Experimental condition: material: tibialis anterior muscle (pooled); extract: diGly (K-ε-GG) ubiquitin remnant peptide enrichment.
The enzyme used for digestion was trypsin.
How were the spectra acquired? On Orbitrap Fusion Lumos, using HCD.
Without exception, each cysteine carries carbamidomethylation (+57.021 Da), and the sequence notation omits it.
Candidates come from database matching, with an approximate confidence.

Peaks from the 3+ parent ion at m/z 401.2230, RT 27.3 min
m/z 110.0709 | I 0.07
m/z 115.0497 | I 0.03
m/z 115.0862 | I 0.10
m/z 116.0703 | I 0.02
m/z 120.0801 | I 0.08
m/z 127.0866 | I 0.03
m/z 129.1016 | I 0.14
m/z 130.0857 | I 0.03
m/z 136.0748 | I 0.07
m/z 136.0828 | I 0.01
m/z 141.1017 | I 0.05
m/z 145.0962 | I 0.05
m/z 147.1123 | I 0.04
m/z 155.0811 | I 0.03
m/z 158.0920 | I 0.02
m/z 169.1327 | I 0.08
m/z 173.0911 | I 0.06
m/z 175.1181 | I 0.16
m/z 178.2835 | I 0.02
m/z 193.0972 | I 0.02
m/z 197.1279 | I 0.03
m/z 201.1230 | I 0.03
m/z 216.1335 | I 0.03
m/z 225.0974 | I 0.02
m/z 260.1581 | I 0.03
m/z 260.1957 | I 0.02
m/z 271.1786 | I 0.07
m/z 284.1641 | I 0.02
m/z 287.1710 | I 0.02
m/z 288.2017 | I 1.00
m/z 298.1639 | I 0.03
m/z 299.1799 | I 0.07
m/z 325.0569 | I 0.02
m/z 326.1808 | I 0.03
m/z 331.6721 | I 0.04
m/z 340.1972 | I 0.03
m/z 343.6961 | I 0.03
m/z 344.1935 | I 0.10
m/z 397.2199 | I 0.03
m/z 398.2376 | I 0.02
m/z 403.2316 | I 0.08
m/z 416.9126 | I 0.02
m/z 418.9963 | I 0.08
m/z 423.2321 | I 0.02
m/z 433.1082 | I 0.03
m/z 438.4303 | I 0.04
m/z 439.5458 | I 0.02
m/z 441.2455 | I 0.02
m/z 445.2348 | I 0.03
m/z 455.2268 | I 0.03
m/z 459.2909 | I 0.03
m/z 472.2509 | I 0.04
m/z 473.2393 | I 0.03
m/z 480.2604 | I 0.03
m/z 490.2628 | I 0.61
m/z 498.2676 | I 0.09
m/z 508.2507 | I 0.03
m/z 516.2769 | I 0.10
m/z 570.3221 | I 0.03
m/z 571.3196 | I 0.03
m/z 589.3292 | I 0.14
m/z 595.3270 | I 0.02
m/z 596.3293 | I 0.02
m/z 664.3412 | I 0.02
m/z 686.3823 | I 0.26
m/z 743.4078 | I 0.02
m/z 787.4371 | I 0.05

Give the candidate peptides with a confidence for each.
ATK[+114.0429]TPVSDLR
Posterior probability: 99%
Not ruled out: n/a

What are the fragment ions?
y2+ 288.2017
y4+ 490.2628
y6+ 686.3823
y1+ 175.1181
y5+ 589.3292
int(TK[+114.0429]) 344.1935
b4+ 516.2769
b4-H2O+ 498.2676
y3+ 403.2316
int(PV-CO) 169.1327
y2-NH3+ 271.1786
b2+ 173.0911
y7+ 787.4371
a2+ 145.0962
y4-H2O+ 472.2509
b3-H2O+ 397.2199
b5-H2O++ 298.1639
y4-NH3+ 473.2393
y6++ 343.6961
y5-H2O+ 571.3196
int(TK[+114.0429]-H2O) 326.1808
int(PV) 197.1279
b2-H2O+ 155.0811
y1-NH3+ 158.0920
int(K[+114.0429]TP) 441.2455
b5-H2O+ 595.3270
int(K[+114.0429]TP-H2O) 423.2321

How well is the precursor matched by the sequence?
Error in ppm: +0.8 (calculated m/z 401.2227).

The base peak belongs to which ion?
The peak at m/z 288.2017 belongs to y2+, i.e. the last 2 residues (LR), charge 1+.